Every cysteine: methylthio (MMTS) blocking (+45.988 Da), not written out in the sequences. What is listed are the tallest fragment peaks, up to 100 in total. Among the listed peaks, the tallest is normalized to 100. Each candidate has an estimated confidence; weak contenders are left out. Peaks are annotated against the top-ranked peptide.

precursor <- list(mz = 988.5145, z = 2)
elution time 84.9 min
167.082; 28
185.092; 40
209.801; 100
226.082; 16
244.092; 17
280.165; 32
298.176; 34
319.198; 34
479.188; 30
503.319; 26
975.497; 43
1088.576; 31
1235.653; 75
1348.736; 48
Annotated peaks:
y3 +ATK: 319.20
y5 +AI: 503.32
y9: 975.50
y10 +I: 1088.58
y11 +F: 1235.65
y12 +I: 1348.74
b2 +EN: 244.09
b2-18: 226.08
internal-SP-18: 167.08
internal-SP: 185.09
internal-PSI-18: 280.17
internal-PSI: 298.18
First choice: ENSPSIIFIDEIDAIATK (confidence 0.90)
Formula: C88H142N20O31
Mass error: -0.3 ppm
Share of listed intensity explained: 77%
Cleavages seen: 7 of 17
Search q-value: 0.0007
Protein: Probable 26S proteasome regulatory subunit 6B (rpt-3, P46502)
Position in protein: 252-269
Precursor neutral mass: 1975.014 Da

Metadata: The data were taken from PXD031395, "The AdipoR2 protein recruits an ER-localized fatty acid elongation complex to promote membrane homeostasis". The study covers Caenorhabditis elegans and Homo sapiens. Sample conditions: material: whole worms; genotype: HA::PAQR-2 (endogenous tag); extract: anti-HA immunoprecipitate; method: Q Exactive HF, HCD. Protein digestion was performed with trypsin. Fragmentation type: HCD.